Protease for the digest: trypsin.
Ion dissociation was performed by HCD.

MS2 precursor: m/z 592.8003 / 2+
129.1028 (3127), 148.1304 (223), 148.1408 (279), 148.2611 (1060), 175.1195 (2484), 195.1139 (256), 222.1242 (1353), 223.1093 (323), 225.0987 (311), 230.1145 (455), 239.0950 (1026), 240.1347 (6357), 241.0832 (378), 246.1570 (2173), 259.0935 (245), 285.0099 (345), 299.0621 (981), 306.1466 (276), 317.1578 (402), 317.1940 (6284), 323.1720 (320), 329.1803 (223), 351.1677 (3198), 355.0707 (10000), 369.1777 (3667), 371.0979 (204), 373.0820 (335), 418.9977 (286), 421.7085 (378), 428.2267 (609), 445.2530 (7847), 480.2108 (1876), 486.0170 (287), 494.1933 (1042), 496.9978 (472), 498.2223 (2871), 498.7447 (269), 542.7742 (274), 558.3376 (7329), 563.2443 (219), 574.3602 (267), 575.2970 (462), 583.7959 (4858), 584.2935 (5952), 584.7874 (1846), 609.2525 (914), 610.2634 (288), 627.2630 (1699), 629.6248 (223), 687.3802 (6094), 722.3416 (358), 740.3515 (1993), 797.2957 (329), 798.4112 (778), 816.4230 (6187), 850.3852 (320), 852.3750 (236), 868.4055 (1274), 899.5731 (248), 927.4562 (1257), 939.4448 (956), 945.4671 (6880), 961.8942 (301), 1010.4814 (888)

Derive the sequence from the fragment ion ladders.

The precursor m/z of 592.8003 at charge 2+ translates to a neutral mass of 1183.586 Da.

y ladder as read from the C-terminus, with water plus a proton (19.018) as the base:
y1 175.1195: +156.1017 = R
y2 246.1570: +71.0375 = A
y3 317.1940: +71.0370 = A
y4 445.2530: +128.0590 = Q
y5 558.3376: +113.0846 = L/I
y6 687.3802: +129.0426 = E
y7 816.4230: +129.0428 = E
y8 945.4671: +129.0441 = E
Remainder from the last y ion to MH+: 239.13 = an open gap

The b-ion series, read from the N-terminus, with a start of 1.007 (one proton):
b(n) 240.1347: +239.1274 = an open gap
b(n) 369.1777: +129.0430 = E
b(n) 498.2223: +129.0446 = E
b(n) 627.2630: +129.0407 = E
b(n) 740.3515: +113.0885 = L/I
b(n) 868.4055: +128.0540 = Q
b(n) 939.4448: +71.0393 = A
b(n) 1010.4814: +71.0366 = A
Last b ion to whole peptide (MH+, less water): 156.10 = R

From these steps alone: [239.1274]EEELQAAR. I and L are not distinguished.

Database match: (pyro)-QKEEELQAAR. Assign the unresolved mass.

(pyro)-QK accounts for the 239.1274 gap (calc. 239.127).
Peptide mass: 1183.583 Da (calculated).

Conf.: 0.99
Peaks accounted for:
175.1195 y_1
246.1570 y_2
317.1940 y_3
445.2530 y_4
558.3376 y_5
687.3802 y_6
816.4230 y_7
945.4671 y_8
240.1347 b_2
369.1777 b_3
498.2223 b_4
627.2630 b_5
740.3515 b_6
868.4055 b_7
939.4448 b_8
1010.4814 b_9
428.2267 y_4-NH3
798.4112 y_7-H2O
927.4562 y_8-H2O
222.1242 b_2-H2O
223.1093 b_2-NH3
351.1677 b_3-H2O
480.2108 b_4-H2O
609.2525 b_5-H2O
722.3416 b_6-H2O
583.7959 precursor-H2O++
241.0832 internal EE-H2O
259.0935 internal EE
584.2935 precursor-H2O++ 13C